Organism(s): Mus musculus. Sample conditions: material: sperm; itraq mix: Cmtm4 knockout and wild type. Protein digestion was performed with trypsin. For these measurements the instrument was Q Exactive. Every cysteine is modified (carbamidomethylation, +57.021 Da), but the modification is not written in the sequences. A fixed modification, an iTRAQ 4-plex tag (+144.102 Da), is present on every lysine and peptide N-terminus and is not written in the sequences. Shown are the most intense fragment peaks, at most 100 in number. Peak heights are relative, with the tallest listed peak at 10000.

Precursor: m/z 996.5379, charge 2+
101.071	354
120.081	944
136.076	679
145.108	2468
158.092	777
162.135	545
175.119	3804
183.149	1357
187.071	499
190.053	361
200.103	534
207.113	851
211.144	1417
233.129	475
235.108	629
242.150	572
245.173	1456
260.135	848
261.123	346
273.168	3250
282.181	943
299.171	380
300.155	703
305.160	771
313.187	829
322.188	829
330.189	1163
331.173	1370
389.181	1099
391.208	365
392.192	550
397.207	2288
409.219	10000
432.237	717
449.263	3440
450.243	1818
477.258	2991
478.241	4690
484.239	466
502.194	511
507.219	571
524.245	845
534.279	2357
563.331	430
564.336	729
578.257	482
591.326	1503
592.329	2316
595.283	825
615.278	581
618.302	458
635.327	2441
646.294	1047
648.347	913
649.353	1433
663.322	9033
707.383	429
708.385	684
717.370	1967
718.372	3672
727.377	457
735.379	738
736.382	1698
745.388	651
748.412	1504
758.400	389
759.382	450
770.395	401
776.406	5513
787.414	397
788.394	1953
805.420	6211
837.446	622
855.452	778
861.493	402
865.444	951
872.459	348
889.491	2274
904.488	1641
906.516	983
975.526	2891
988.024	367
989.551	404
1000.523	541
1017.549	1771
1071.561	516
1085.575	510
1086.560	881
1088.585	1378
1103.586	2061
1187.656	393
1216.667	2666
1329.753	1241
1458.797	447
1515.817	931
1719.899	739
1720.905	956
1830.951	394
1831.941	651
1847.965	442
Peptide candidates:
  QGFGELLQAVPLADSFR | 99%
Mods: only the fixed ones
Elemental formula: C88[13C]3H142N23[15N]O26
Error: +0.7 ppm
Matched intensity: 73%
Cleavages seen: 15 of 16
From protein: DNA repair nuclease/redox regulator APEX1 (Apex1, P28352)
Position in protein: 237-253
Observed mass: 1991.061 Da
Residues the ladder does not order: P11-L12
Ions assigned:
101.071	immonium Q
120.081	immonium F
145.108	intact tag
158.092	y_1-NH3
175.119	y_1
183.149	int(PL-CO)
187.071	int(GE)
200.103	int(QA)
207.113	int(SF-CO)
211.144	int(PL)
235.108	int(SF)
242.150	int(LQ)
245.173	a_1
273.168	b_1
282.181	int(PLA)
299.171	int(QAV)
300.155	int(GEL)
305.160	y_2-NH3
313.187	int(LQA)
322.188	y_2
330.189	b_2
391.208	y_3-H2O
392.192	y_3-NH3
397.207	int(PLAD)
409.219	y_3
449.263	a_3
477.258	b_3
484.239	int(PLADS)
507.219	y_4-NH3
524.245	y_4
534.279	b_4
578.257	y_5-NH3
595.283	y_5
635.327	a_5
646.294	b_5-NH3
663.322	b_5
748.412	a_6
759.382	b_6-NH3
776.406	b_6
787.414	y_7-H2O
788.394	y_7-NH3
805.420	y_7
861.493	a_7
872.459	b_7-NH3
889.491	b_7
904.488	y_8
975.526	y_9
988.024	parent-NH3(2+)
989.551	a_8
1000.523	b_8-NH3
1017.549	b_8
1071.561	b_9-NH3
1085.575	y_10-H2O
1086.560	y_10-NH3
1088.585	b_9
1103.586	y_10
1187.656	b_10
1216.667	y_11
1329.753	y_12
1458.797	y_13
1515.817	y_14
1719.899	y_16
1720.905	y_16+i